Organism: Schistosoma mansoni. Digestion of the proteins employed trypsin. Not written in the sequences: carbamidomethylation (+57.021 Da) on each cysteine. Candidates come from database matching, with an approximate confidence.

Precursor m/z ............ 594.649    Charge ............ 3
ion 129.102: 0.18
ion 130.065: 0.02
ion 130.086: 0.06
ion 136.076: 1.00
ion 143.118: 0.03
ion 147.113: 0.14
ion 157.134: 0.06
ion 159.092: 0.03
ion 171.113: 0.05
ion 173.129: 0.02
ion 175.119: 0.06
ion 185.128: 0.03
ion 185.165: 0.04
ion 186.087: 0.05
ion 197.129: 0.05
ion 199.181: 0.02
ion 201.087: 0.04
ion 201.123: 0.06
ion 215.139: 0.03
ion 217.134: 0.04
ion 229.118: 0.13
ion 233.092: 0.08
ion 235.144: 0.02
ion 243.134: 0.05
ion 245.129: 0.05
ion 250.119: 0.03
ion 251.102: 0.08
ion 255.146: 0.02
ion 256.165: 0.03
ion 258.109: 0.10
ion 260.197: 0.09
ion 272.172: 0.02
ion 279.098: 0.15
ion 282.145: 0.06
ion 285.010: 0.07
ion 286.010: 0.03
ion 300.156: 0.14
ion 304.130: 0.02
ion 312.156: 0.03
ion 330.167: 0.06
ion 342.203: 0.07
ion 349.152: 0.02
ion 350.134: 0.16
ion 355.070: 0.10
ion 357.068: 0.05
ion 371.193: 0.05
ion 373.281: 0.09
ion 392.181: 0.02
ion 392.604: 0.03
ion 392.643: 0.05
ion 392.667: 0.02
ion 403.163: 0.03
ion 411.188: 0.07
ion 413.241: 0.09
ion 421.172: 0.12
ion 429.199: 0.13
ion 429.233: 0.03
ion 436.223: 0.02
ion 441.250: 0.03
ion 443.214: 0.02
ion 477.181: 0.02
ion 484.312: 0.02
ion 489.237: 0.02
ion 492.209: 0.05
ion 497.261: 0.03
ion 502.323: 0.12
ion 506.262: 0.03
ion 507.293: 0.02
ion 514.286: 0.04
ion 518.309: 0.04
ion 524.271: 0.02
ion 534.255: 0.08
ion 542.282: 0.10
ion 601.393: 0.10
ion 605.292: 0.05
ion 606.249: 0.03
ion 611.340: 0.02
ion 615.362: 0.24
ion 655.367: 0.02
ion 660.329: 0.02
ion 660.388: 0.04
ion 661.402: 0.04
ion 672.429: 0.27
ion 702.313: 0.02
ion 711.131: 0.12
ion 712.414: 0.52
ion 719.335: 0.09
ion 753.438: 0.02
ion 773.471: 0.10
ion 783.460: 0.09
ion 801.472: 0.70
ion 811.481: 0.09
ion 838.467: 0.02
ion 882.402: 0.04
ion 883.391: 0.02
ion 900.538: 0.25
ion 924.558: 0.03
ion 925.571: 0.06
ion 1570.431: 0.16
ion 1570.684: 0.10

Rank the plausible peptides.
YDAAIANYVEAVEIIK
Match probability: 0.99
Lower-ranked matches: none

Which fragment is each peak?
129.102: y1-18
130.086: y1-17
136.076: imm(Y)
143.118: internal AV-28
147.113: y1
157.134: internal AI-28
171.113: internal AV
185.128: internal AI
186.087: internal AN
201.087: internal EA
215.139: internal EI-28
229.118: internal VE
243.134: internal EI
251.102: a2
256.165: internal AAI
258.109: internal DAA
260.197: y2
279.098: b2
282.145: internal VEA-18
300.156: internal VEA
342.203: internal VEI
349.152: internal ANY
350.134: b3
371.193: internal DAAI
373.281: y3
392.181: internal YVE
403.163: b4-18
413.241: internal AVEI
421.172: b4
429.199: internal EAVE
484.312: y4-18
502.323: y4
506.262: a5
534.255: b5
601.393: y5
605.292: b6
672.429: y6
702.313: b7-17
719.335: b7
783.460: y7-18
801.472: y7
882.402: b8
900.538: y8
Another precursor seems to contribute: ISEIVQSVIVPPFVPR, charge 3, m/z 594.02; its peaks: y1 175.119, b2 201.123, y2 272.172, b3 330.167, y4 518.309, y5 615.362, y6 712.414, y7 811.481